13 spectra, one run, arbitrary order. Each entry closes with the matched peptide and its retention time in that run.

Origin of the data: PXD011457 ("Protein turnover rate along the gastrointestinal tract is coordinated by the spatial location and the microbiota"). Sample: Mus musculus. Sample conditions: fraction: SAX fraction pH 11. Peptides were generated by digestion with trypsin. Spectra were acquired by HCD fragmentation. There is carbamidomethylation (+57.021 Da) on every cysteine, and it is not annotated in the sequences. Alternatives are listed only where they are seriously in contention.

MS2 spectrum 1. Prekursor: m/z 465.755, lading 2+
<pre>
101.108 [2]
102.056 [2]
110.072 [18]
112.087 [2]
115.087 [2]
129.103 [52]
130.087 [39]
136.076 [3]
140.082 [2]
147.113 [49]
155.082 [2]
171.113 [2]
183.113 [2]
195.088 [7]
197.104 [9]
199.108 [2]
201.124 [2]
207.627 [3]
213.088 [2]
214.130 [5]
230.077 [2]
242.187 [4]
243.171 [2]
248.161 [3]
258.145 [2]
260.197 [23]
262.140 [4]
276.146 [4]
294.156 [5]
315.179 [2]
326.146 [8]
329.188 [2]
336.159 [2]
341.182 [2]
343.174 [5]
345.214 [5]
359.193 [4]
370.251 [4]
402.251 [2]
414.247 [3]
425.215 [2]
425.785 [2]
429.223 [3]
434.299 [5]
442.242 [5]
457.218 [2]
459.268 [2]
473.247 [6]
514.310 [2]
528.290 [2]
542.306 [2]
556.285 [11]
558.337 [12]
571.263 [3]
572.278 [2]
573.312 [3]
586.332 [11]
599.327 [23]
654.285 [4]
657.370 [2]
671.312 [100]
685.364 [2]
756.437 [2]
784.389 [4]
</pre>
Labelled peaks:
147.113,y1 +K
260.197,y2 +L
359.193,y6++
214.130,b2 +GR
343.174,b3 +E
442.242,b4 +V
556.285,b5 +N
671.312,b6 +D
336.159,b6++
784.389,b7 +L
129.103,y1-H2O
130.087,y1-NH3
242.187,y2-H2O
243.171,y2-NH3
197.104,b2-NH3
326.146,b3-NH3
425.215,b4-NH3
654.285,b6-NH3
315.179,a3
414.247,a4
528.290,a5
230.077,internal-ND
101.108,immonium K
102.056,immonium E
112.087,immonium R-NH3
Proposed sequence: GREVNDLK
Match confidence: 0.99
tR = 7.7 min

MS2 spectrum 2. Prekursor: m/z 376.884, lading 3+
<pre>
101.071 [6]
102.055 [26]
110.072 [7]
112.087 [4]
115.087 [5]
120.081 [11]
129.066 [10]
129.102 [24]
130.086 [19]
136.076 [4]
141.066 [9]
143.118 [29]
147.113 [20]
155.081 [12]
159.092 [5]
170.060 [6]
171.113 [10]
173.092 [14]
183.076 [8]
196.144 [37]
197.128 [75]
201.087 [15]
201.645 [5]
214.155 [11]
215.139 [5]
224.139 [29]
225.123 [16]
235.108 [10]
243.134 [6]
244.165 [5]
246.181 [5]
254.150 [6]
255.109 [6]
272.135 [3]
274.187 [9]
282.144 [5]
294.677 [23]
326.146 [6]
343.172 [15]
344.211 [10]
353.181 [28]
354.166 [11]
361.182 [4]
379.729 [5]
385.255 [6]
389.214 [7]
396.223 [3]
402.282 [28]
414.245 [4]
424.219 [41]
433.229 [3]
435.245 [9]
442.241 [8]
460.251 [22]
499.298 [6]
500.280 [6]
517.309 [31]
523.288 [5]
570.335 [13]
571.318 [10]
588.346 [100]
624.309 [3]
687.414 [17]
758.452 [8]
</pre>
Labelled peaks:
147.113,y1 +K
246.181,y2 +V
402.282,y3 +R
201.645,y3++
517.309,y4 +D
588.346,y5 +A
294.677,y5++
687.414,y6 +V
344.211,y6++
758.452,y7 +A
379.729,y7++
129.102,y1-H2O
130.086,y1-NH3
385.255,y3-NH3
499.298,y4-H2O
500.280,y4-NH3
570.335,y5-H2O
571.318,y5-NH3
435.245,y8-H2O++
224.139,b2-H2O
225.123,b2-NH3
353.181,b3-H2O
354.166,b3-NH3
424.219,b4-H2O
523.288,b5-H2O
433.229,b8-H2O++
101.071,a1
214.155,a2
143.118,internal-AV-CO
171.113,internal-AV
173.092,internal-EA-CO
183.076,internal-EA-H2O
201.087,internal-EA
215.139,internal-LE-CO
243.134,internal-LE
272.135,internal-DR
343.172,internal-ADR
442.241,internal-VADR
102.055,immonium E
112.087,immonium R-NH3
Proposed sequence: QLEAVADRVK
Match confidence: 0.99
tR = 27.9 min

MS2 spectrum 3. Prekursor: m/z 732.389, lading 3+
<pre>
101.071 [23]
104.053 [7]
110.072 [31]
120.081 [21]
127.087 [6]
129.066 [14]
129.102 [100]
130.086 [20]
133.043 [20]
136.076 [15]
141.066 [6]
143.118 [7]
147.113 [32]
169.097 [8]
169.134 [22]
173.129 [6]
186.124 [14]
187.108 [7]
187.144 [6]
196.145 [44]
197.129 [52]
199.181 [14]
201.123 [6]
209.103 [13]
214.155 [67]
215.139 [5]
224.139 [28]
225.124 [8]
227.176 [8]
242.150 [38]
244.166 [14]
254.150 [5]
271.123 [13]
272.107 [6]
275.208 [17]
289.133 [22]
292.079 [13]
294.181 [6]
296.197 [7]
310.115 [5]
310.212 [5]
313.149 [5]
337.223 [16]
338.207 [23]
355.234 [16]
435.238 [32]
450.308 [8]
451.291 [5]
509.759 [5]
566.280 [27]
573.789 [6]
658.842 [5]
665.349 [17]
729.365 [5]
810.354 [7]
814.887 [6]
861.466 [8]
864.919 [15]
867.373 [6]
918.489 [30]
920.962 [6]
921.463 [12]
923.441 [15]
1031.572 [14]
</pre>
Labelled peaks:
147.113,y1 +K
275.208,y2 +K
435.238,y3 +C
566.280,y4 +M
665.349,y5 +V
861.466,y7 +PV
918.489,y8 +G
1031.572,y9 +L
814.887,y14++
920.962,y16++ +LV
242.150,b2 +QL
355.234,b3 +I
129.102,y1-H2O
130.086,y1-NH3
224.139,b2-H2O
225.124,b2-NH3
337.223,b3-H2O
338.207,b3-NH3
450.308,b4-H2O
451.291,b4-NH3
509.759,b9-H2O++
573.789,b10-H2O++
658.842,b12-H2O++
101.071,a1
214.155,a2
169.134,internal-PV-CO
197.129,internal-PV
199.181,internal-LI-CO
227.176,internal-LI
254.150,internal-GPV
289.133,internal-CK
292.079,internal-MC
296.197,internal-PVV
310.115,internal-GDH
104.053,immonium M
110.072,immonium H
133.043,immonium C(cam)
Proposed sequence: QLILVGDHCQLGPVVMCKK
Match confidence: 0.99
tR = 89.5 min

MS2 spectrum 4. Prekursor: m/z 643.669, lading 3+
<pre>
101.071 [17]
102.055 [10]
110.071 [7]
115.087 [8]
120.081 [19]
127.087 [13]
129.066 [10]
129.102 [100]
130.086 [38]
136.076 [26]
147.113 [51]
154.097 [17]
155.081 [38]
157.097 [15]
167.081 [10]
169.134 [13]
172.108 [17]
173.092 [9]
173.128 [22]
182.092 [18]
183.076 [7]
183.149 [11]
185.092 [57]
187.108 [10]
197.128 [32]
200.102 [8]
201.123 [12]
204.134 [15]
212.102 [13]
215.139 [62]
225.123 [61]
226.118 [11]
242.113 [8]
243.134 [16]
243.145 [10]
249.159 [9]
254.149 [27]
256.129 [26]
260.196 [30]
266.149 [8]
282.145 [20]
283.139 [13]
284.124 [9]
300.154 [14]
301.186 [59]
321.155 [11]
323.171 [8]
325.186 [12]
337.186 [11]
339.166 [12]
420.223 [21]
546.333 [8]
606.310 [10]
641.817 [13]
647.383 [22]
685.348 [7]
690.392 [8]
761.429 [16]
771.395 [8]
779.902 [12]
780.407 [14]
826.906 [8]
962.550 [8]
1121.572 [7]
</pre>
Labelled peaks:
147.113,y1 +K
204.134,y2 +G
301.186,y3 +P
690.392,y6 +FNK
761.429,y7 +A
1121.572,y10 +CSL
779.902,y15++
243.134,b2 +EL
300.154,b3 +G
129.102,y1-H2O
130.086,y1-NH3
187.108,y2-NH3
337.186,y6-NH3++
771.395,y15-NH3++
225.123,b2-H2O
282.145,b3-H2O
102.055,a1
215.139,a2
226.118,internal-GAP
242.113,internal-GPS
283.139,internal-GAPG
323.171,internal-APGP
339.166,internal-PGPS
120.081,immonium F
780.407,y15++ M+1
Proposed sequence: ELGAPGPSVCSLAFNKPGK
Match confidence: 0.99
tR = 84.4 min

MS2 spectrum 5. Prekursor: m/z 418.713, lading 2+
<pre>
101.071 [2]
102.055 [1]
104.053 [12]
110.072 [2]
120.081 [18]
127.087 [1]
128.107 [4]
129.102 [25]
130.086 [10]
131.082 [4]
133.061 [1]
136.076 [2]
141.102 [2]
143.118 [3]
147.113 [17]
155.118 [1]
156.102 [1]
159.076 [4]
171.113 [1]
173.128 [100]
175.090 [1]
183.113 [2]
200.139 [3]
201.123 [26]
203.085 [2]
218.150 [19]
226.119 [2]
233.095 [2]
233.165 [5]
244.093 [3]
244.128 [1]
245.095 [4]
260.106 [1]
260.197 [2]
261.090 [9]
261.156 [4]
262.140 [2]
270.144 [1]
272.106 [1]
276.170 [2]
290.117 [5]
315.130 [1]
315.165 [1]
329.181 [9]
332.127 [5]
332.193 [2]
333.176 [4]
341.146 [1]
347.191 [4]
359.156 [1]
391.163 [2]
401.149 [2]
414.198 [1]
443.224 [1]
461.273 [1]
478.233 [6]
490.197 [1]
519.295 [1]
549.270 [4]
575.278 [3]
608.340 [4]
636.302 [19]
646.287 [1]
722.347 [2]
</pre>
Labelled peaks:
147.113,y1 +K
218.150,y2 +A
347.191,y3 +E
478.233,y4 +M
549.270,y5 +A
636.302,y6 +S
201.123,b2 +SL
129.102,y1-H2O
130.086,y1-NH3
200.139,y2-H2O
329.181,y3-H2O
183.113,b2-H2O
270.144,b3-H2O
173.128,a2
131.082,internal-SA-CO
159.076,internal-SA
175.090,internal-AM-CO
203.085,internal-AM
233.095,internal-ME-CO
261.090,internal-ME
272.106,internal-SAM-H2O
290.117,internal-SAM
332.127,internal-AME
102.055,immonium E
104.053,immonium M
Proposed sequence: SLSAMEAK
Match confidence: 0.99
tR = 17.9 min

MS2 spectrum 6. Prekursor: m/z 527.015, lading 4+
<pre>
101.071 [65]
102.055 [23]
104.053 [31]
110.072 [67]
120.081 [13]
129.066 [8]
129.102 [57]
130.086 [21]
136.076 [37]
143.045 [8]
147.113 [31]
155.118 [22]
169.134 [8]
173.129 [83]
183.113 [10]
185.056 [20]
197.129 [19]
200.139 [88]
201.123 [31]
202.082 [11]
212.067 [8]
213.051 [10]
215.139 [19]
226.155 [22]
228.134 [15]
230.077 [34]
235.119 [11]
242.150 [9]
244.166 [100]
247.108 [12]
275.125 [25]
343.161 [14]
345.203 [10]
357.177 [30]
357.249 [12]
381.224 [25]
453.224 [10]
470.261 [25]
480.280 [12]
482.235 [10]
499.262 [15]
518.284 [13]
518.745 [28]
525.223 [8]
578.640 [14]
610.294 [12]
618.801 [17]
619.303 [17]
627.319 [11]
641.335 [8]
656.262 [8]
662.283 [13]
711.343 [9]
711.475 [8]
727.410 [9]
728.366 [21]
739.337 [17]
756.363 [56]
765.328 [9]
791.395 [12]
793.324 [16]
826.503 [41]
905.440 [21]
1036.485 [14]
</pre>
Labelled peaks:
147.113,y1 +K
244.166,y2 +P
381.224,y3 +H
518.284,y4 +H
791.395,y6 +CL
905.440,y7 +N
453.224,y7++
1036.485,y8 +M
518.745,y8++
618.801,y10++ +SI
230.077,b2 +DN
343.161,b3 +I
499.262,b4 +R
627.319,b5 +Q
756.363,b6 +E
129.102,y1-H2O
130.086,y1-NH3
226.155,y2-H2O
212.067,b2-H2O
213.051,b2-NH3
482.235,b4-NH3
610.294,b5-NH3
739.337,b6-NH3
202.082,a2
728.366,a6
173.129,internal-IS-CO
183.113,internal-IS-H2O
200.139,internal-NI-CO
201.123,internal-IS
228.134,internal-NI
235.119,internal-HP
275.125,internal-HH
525.223,internal-NCLH
101.071,immonium Q
102.055,immonium E
104.053,immonium M
110.072,immonium H
619.303,y10++ M+1
Proposed sequence: DNIRQEISIMNCLHHPK
Match confidence: 0.99
tR = 84.9 min

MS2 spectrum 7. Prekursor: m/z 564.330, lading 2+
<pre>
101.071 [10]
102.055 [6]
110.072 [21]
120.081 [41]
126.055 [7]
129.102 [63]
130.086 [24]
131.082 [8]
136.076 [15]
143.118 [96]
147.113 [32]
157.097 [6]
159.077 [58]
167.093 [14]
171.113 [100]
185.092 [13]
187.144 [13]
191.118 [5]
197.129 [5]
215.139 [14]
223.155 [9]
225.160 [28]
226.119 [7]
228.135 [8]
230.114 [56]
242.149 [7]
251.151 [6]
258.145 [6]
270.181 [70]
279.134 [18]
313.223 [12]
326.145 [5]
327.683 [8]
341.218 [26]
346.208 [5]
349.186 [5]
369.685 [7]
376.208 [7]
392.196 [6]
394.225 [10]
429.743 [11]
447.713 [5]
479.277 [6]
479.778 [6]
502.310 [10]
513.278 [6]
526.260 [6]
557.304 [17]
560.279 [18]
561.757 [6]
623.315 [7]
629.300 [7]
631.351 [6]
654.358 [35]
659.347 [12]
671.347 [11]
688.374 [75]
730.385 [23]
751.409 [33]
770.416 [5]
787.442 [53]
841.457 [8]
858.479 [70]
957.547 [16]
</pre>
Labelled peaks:
147.113,y1 +K
346.208,y3 +AQ
502.310,y4 +R
631.351,y5 +E
688.374,y6 +G
787.442,y7 +V
394.225,y7++
858.479,y8 +A
429.743,y8++
957.547,y9 +V
479.277,y9++
171.113,b2 +GL
270.181,b3 +V
341.218,b4 +A
129.102,y1-H2O
130.086,y1-NH3
258.145,y2-NH3
671.347,y6-NH3
770.416,y7-NH3
841.457,y8-NH3
143.118,a2
313.223,a4
157.097,internal-VG
228.135,internal-AVG
101.071,immonium Q
102.055,immonium E
479.778,y9++ M+1
Proposed sequence: GLVAVGERAQK
Match confidence: 0.99
Another precursor seems to contribute: TGAFPPPQGQK (2+), giving b2 159.077, b3 230.114, y5 557.304, y6 654.358, y7 751.409
tR = 20.9 min

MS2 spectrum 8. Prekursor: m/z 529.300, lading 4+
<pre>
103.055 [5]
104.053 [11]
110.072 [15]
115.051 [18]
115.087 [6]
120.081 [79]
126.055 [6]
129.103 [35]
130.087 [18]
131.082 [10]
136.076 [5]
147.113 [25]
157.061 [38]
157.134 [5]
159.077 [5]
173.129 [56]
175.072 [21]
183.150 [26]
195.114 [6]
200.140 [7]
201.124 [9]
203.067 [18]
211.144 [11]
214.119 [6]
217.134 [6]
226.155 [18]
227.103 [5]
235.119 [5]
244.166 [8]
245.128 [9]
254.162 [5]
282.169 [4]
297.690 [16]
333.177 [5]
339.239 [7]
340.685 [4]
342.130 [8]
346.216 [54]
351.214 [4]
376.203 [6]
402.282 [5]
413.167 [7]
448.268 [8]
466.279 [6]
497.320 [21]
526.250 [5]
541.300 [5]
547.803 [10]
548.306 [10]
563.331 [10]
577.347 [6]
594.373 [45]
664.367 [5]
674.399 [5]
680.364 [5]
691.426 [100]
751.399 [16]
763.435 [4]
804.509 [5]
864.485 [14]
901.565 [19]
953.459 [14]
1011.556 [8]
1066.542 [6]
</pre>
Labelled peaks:
147.113,y1 +K
244.166,y2 +P
497.320,y4 +PR
594.373,y5 +P
297.690,y5++
691.426,y6 +P
346.216,y6++
804.509,y7 +L
901.565,y8 +P
674.399,y12++
203.067,b2 +SD
541.300,b5 +PKL
953.459,b9
1066.542,b10 +I
129.103,y1-H2O
130.087,y1-NH3
226.155,y2-H2O
577.347,y5-NH3
175.072,a2
183.150,internal-LP-CO
195.114,internal-PP
211.144,internal-LP
217.134,internal-FP-CO
227.103,internal-PE
245.128,internal-FP
254.162,internal-PR
339.239,internal-PKL
342.130,internal-PED
351.214,internal-PPR
413.167,internal-PEDA
448.268,internal-PPPR
526.250,internal-PEDAI
680.364,internal-PKLPED
120.081,immonium F
Proposed sequence: SDPKLPEDAIFPLPPPRPK
Match confidence: 0.90
tR = 92.7 min

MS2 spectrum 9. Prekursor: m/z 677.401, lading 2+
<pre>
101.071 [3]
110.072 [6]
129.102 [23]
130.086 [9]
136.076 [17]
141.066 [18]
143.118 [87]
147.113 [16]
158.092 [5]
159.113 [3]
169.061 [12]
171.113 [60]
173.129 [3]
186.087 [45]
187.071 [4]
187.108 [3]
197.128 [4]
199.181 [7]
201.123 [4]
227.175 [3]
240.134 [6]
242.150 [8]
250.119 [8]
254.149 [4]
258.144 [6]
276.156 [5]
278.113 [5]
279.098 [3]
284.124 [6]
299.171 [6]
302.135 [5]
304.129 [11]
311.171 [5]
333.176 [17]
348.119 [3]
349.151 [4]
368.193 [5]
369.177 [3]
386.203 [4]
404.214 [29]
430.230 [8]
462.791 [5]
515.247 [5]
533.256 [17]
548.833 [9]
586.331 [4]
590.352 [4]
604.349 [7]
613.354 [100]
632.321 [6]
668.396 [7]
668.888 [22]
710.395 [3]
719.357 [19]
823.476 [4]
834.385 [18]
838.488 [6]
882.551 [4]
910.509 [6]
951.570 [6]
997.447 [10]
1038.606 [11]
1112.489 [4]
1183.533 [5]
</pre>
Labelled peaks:
147.113,y1 +K
276.156,y2 +E
333.176,y3 +G
430.230,y4 +P
586.331,y5 +R
186.087,b2 +AN
299.171,b3 +L
386.203,b4 +S
462.791,b8++
604.349,b11++ +PGE
129.102,y1-H2O
130.086,y1-NH3
258.144,y2-H2O
838.488,y7-NH3
951.570,y8-NH3
1038.606,y9-NH3
169.061,b2-NH3
368.193,b4-H2O
369.177,b4-NH3
158.092,a2
668.396,parent-H2O++
668.888,parent-NH3++
284.124,internal-PGE
Proposed sequence: ANLSLLRRPGEK
Match confidence: 0.99
Another precursor seems to contribute: AVANYDSVEAGEK (2+), giving b2 171.113, b3 242.150, y4 404.214, y5 533.256, y6 632.321, y7 719.357, y8 834.385, y9 997.447
tR = 35.9 min

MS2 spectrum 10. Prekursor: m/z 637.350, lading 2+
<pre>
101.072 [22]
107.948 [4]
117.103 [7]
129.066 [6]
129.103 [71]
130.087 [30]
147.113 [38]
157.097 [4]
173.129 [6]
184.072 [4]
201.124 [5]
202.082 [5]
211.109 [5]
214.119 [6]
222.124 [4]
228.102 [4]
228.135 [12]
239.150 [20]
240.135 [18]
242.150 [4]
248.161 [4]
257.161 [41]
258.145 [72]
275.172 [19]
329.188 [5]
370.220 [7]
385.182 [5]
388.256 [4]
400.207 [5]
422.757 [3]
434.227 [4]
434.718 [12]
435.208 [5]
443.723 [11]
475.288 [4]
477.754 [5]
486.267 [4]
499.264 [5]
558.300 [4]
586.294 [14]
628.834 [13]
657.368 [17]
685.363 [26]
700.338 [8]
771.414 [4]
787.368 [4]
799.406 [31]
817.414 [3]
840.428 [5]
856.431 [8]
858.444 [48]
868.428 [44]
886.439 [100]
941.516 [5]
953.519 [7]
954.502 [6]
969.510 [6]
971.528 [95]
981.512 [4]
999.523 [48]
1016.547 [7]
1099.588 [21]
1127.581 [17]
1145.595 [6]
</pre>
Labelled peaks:
147.113,y1 +K
275.172,y2 +Q
388.256,y3 +I
475.288,y4 +S
214.119,b2 +VN
370.220,b3 +R
499.264,b4 +E
586.294,b5 +S
685.363,b6 +V
799.406,b7 +N
400.207,b7++
886.439,b8 +S
443.723,b8++
999.523,b9 +I
1127.581,b10 +Q
129.103,y1-H2O
130.087,y1-NH3
257.161,y2-H2O
258.145,y2-NH3
868.428,b8-H2O
434.718,b8-H2O++
435.208,b8-NH3++
981.512,b9-H2O
558.300,a5
657.368,a6
771.414,a7
858.444,a8
971.528,a9
1099.588,a10
628.834,parent-NH3++
173.129,internal-SI-CO
184.072,internal-NS-H2O
201.124,internal-SI
202.082,internal-NS
242.150,internal-IQ
101.072,immonium Q
Proposed sequence: VNRESVNSIQK
Match confidence: 0.99
tR = 15.4 min

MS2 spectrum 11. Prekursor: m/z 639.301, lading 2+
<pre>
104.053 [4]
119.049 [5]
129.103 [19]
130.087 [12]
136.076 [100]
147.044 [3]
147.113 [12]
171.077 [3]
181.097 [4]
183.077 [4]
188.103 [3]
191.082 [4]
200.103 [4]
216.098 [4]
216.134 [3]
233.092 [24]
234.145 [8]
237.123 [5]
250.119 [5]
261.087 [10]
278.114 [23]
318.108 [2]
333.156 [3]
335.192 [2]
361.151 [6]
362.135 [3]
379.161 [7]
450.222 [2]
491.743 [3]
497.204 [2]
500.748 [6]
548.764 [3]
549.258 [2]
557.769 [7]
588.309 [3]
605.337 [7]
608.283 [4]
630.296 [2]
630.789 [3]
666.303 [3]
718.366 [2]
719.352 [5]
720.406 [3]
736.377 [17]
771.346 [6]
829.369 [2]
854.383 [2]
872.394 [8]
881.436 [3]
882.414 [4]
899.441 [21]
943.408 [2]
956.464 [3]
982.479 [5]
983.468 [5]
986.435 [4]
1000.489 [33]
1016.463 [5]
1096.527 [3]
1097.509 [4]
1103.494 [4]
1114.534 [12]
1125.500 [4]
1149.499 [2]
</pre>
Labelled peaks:
147.113,y1 +K
234.145,y2 +S
335.192,y3 +T
605.337,y5 +RN
736.377,y6 +M
899.441,y7 +Y
450.222,y7++
1000.489,y8 +T
500.748,y8++
1114.534,y9 +N
557.769,y9++
278.114,b2 +YN
379.161,b3 +T
829.369,b6 +YMR
943.408,b7 +N
129.103,y1-H2O
130.087,y1-NH3
216.134,y2-H2O
588.309,y5-NH3
718.366,y6-H2O
719.352,y6-NH3
881.436,y7-H2O
882.414,y7-NH3
982.479,y8-H2O
983.468,y8-NH3
491.743,y8-H2O++
1096.527,y9-H2O
1097.509,y9-NH3
548.764,y9-H2O++
549.258,y9-NH3++
261.087,b2-NH3
361.151,b3-H2O
362.135,b3-NH3
250.119,a2
630.296,parent-H2O++
630.789,parent-NH3++
188.103,internal-NT-CO
216.098,internal-NT
104.053,immonium M
136.076,immonium Y
Proposed sequence: YNTYMRNTSK
Match confidence: 0.99
tR = 14.4 min

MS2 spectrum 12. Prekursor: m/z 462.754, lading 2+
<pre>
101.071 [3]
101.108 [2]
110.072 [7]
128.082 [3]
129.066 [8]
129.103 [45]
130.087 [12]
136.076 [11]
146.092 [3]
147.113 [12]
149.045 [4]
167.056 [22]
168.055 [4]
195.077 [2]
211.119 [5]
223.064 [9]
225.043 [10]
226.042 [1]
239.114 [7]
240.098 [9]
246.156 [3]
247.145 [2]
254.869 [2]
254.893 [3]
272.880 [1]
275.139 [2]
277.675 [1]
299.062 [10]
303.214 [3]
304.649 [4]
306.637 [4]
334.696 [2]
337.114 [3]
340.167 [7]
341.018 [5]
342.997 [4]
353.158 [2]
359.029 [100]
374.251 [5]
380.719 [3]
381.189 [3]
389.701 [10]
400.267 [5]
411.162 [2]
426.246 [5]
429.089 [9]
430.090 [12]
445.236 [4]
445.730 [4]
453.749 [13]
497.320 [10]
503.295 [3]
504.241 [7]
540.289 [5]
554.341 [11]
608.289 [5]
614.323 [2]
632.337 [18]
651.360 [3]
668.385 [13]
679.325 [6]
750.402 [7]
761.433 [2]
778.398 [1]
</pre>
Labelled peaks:
147.113,y1 +K
303.214,y2 +R
400.267,y3 +P
497.320,y4 +P
554.341,y5 +G
277.675,y5++
668.385,y6 +N
334.696,y6++
778.398,b7
389.701,b7++
129.103,y1-H2O
130.087,y1-NH3
651.360,y6-NH3
239.114,b2-H2O
240.098,b2-NH3
353.158,b3-H2O
411.162,b4-NH3
381.189,b7-NH3++
101.071,a1
750.402,a7
453.749,parent-H2O++
101.108,immonium K
Proposed sequence: QQNGPPRK
Match confidence: 0.99
tR = 1.9 min

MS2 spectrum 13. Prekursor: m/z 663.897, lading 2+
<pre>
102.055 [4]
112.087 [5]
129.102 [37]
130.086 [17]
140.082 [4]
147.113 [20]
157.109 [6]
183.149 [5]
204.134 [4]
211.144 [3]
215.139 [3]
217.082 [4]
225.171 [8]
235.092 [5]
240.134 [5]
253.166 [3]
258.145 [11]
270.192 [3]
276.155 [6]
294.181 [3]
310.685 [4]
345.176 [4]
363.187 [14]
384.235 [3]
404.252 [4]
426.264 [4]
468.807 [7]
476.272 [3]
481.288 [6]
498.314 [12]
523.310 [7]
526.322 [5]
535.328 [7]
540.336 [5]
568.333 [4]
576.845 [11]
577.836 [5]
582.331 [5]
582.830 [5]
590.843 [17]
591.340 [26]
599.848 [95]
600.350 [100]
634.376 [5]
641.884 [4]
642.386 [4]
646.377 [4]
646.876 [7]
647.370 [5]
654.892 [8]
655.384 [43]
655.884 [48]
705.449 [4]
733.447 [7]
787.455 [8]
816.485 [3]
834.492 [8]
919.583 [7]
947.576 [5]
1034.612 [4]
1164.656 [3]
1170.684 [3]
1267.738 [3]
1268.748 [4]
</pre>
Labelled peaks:
147.113,y1 +K
276.155,y2 +E
363.187,y3 +S
476.272,y4 +L
787.455,y7 +PLT
1170.684,y10 +LNR
270.192,b2 +RL
384.235,b3 +N
540.336,b4 +R
426.264,b7++ +PLT
526.322,b9++ +LS
590.843,b10++ +E
129.102,y1-H2O
130.086,y1-NH3
258.145,y2-H2O
345.176,y3-H2O
576.845,y10-H2O++
253.166,b2-NH3
523.310,b4-NH3
310.685,b5-NH3++
733.447,b6-NH3
834.492,b7-NH3
947.576,b8-NH3
1034.612,b9-NH3
582.331,b10-NH3++
654.892,parent-H2O++
655.384,parent-NH3++
481.288,internal-LNRP
102.055,immonium E
112.087,immonium R-NH3
582.830,b10-NH3++ M+1
655.884,parent-NH3++ M+1
Proposed sequence: RLNRPLTLSEK
Match confidence: 0.99
tR = 25.3 min